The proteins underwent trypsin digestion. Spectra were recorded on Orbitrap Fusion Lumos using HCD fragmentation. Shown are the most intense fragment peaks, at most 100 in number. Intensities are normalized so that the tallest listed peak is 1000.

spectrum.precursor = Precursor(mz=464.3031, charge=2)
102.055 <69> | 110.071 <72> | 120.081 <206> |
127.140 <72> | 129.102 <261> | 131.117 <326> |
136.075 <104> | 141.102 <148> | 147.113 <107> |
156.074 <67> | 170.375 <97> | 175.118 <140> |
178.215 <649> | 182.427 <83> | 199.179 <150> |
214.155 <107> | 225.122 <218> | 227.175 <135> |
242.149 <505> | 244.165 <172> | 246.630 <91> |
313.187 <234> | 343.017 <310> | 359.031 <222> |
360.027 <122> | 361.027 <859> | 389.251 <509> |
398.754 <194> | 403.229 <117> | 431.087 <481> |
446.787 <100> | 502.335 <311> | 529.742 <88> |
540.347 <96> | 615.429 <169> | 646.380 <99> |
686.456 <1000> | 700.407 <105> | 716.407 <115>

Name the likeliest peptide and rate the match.
LQAIIK[GG]K
Confidence: confident, 98%
Alternatives: n/a

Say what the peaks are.
686.46 (y5); 389.25 (y2); 242.15 (b2); 502.34 (y3); 129.10 (y1-H2O); 313.19 (b3); 225.12 (b2-NH3); 214.16 (a2); 147.11 (y1); 540.35 (int. AIIK[GG])